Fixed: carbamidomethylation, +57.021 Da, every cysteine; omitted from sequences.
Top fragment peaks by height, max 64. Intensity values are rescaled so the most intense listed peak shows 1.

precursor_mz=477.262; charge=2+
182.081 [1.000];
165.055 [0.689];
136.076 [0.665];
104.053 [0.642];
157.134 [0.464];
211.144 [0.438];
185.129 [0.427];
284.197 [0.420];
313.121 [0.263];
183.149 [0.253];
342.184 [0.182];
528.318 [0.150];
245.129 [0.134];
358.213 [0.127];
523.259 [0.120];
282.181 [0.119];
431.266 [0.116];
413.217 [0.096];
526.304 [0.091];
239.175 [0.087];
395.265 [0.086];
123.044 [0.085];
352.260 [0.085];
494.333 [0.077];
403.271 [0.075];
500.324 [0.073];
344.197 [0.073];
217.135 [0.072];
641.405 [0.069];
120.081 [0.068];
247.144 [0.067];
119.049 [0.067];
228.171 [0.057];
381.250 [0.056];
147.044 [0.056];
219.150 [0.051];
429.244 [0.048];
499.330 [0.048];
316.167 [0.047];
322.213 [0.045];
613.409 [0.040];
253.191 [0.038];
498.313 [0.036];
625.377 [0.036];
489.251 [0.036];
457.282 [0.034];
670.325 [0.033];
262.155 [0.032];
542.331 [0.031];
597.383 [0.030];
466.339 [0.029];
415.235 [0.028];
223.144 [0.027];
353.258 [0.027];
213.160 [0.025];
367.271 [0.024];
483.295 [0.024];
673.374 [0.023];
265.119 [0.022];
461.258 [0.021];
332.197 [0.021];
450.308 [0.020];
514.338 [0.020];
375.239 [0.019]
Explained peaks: 182.08 (y1 +Y), 313.12 (y2 +M), 523.26 (y4 +PL), 670.33 (y5 +F), 185.13 (b2 +AL), 284.20 (b3 +V), 431.27 (b4 +F), 528.32 (b5 +P), 641.41 (b6 +L), 157.13 (a2), 403.27 (a4), 500.32 (a5), 613.41 (a6), 183.15 (internal PL-28), 211.14 (internal PL), 213.16 (internal LV), 217.14 (internal FP-28), 219.15 (internal VF-28), 245.13 (internal FP), 247.14 (internal VF), 342.18 (internal PLM), 344.20 (internal VFP), 358.21 (internal FPL), 457.28 (internal LVFP), 489.25 (internal FPLM), 104.05 (imm. M), 120.08 (imm. F), 136.08 (imm. Y)
Interpretation: ALVFPLMY
How sure: secure
Could also be: none
PTMs: none | Chemical formula: C48H72N8O10S | Monoisotopic mass: 952.5092 Da | Matched intensity: 72% | Bond coverage: 6 of 7 | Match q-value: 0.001 | Residues whose order the peaks leave open: A1-L2

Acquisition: Sampled organism(s): Homo sapiens. Sample conditions: material: prefrontal cortex, sarkosyl-insoluble filament extract; clinical group: FTLD-TDP type C; extract: sarkosyl-insoluble, chymotrypsin digest; fraction: 3. Digest: chymotrypsin. Instrument and fragmentation method: Q Exactive Plus, HCD.